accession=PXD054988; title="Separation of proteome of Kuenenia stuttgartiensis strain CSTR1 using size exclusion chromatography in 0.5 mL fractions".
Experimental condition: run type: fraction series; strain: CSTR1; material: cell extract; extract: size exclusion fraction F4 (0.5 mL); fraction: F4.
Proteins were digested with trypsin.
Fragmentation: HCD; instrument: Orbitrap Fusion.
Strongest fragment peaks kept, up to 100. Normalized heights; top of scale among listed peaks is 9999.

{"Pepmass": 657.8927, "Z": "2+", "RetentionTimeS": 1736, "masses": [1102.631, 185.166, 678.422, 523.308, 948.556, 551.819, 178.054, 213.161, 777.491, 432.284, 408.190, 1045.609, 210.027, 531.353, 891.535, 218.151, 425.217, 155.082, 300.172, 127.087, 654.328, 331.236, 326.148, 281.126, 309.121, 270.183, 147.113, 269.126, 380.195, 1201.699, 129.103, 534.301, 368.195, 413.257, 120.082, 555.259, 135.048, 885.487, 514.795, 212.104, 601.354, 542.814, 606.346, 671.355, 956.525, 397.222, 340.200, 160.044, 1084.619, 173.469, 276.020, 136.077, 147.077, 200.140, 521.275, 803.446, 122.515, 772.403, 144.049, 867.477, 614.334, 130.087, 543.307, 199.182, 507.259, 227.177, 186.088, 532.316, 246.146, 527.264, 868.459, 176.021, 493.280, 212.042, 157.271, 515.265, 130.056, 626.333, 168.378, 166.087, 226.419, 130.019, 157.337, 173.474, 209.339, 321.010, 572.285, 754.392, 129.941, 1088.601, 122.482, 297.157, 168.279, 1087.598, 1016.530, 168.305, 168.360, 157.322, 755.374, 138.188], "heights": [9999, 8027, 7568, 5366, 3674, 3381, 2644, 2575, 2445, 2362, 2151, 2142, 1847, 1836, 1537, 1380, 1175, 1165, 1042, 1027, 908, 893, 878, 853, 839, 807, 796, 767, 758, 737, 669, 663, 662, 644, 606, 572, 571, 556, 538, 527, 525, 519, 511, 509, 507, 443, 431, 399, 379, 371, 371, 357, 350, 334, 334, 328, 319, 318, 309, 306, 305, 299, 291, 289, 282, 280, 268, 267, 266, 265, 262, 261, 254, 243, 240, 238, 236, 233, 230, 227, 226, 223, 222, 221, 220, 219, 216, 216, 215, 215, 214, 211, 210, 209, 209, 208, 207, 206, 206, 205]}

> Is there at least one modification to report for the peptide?
No, there is none to report.

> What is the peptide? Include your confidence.
IVGPGNVFVTLAK, probability 99%

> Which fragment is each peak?
147.11 is y1+; 218.15 is y2+; 331.24 is y3+; 432.28 is y4+; 531.35 is y5+; 678.42 is y6+; 777.49 is y7+; 891.54 is y8+; 948.56 is y9+; 1045.61 is y10+; 523.31 is y10++; 1102.63 is y11+; 551.82 is y11++; 1201.70 is y12+; 601.35 is y12++; 213.16 is b2+; 270.18 is b3+; 129.10 is y1-H2O+; 130.09 is y1-NH3+; 200.14 is y2-H2O+; 514.80 is y10-NH3++; 1084.62 is y11-H2O+; 542.81 is y11-H2O++; 543.31 is y11-NH3++; 521.28 is b6-NH3+; 185.17 is a2+; 127.09 is int. GP-CO; 155.08 is int. GP; 212.10 is int. GPG; 269.13 is int. PGN; 326.15 is int. GPGN; 368.20 is int. PGNV; 515.27 is int. PGNVF; 614.33 is int. PGNVFV; 120.08 is immonium F

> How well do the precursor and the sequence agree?
The error is +0.1 ppm, given a calculated m/z of 657.8926.

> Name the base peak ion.
It is y11+ at m/z 1102.631: the last 11 residues (GPGNVFVTLAK), charge 1+.

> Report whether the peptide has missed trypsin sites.
No missed sites.